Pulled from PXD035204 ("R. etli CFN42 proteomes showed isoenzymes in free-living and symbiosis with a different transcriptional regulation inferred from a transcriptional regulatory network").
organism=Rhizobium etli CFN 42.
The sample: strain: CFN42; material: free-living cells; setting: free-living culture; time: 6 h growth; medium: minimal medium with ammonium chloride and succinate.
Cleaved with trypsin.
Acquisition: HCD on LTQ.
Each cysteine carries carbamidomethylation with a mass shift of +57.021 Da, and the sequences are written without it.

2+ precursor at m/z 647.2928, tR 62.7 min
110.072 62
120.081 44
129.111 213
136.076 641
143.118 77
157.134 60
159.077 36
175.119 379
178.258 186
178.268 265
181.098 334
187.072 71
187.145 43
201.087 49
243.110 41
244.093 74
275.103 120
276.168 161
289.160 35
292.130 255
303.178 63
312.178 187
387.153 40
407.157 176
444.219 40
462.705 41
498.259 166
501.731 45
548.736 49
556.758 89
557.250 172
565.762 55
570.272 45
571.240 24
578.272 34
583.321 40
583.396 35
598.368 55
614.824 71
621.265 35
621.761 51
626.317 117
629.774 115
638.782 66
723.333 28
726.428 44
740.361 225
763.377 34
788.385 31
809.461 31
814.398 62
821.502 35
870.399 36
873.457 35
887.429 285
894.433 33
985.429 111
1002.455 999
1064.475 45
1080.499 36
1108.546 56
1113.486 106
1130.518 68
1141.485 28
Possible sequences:
1. YQDFNQWHR (prob. 99%)
Chemical formula: C59H76N18O16 | Theoretical neutral mass: 1292.5687 Da | Mass error: +1.8 ppm | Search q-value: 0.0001 | Neutral mass: 1292.571 Da | Residues whose order the peaks leave open: none
Fragment assignments: y1 = 175.119; y2 = 312.178; y3 = 498.259; y4 = 626.317; y5 = 740.361; y6 = 887.429; y6++ = 444.219; y7 = 1002.455; y7++ = 501.731; y8 = 1130.518; y8++ = 565.762; b2 = 292.130; b3 = 407.157; y5-NH3 = 723.333; y6-NH3 = 870.399; y7-NH3 = 985.429; y8-NH3 = 1113.486; y8-H2O++ = 556.758; y8-NH3++ = 557.250; b2-NH3 = 275.103; parent-NH3++ = 638.782; int NQ = 243.110; int QD = 244.093; immonium H = 110.072; immonium F = 120.081; immonium Y = 136.076